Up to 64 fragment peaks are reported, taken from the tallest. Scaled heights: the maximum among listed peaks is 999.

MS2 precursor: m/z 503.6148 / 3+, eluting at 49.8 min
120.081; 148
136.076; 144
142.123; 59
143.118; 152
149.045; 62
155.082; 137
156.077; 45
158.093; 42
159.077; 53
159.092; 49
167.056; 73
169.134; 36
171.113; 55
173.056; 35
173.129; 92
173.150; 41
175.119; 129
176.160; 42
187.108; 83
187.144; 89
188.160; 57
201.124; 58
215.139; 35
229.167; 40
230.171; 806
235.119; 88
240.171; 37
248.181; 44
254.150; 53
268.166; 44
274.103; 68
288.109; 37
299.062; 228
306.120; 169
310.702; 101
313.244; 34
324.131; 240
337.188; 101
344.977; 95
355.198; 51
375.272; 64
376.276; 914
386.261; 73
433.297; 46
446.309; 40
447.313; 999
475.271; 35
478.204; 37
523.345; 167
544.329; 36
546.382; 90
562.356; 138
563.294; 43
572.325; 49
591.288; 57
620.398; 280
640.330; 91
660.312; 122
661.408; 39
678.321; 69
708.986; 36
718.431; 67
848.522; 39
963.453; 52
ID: GEHPGLSIGDVAK[+229.1629]
ID confidence: 99%
PTMs: a TMT 6/10/11-plex tag on K13
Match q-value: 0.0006
Precursor neutral mass: 1507.823 Da
Order taken from the database: G1-H3, P4-G5
Fragment ions: 159.077 [a2] | 230.171 [intact tag] | 268.166 [PGL internal] | 306.120 [b3-H2O] | 324.131 [b3] | 355.198 [PGLS internal] | 376.276 [y1] | 447.313 [y2] | 478.204 [b5] | 546.382 [y3] | 563.294 [a6] | 591.288 [b6] | 660.312 [b7-H2O] | 661.408 [y4] | 678.321 [b7] | 718.431 [y5] | 963.453 [b10]

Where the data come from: Species of origin: Mus musculus. The sample: material: liver. Protein cleavage by trypsin. The mass spectrometer was Q Exactive HF.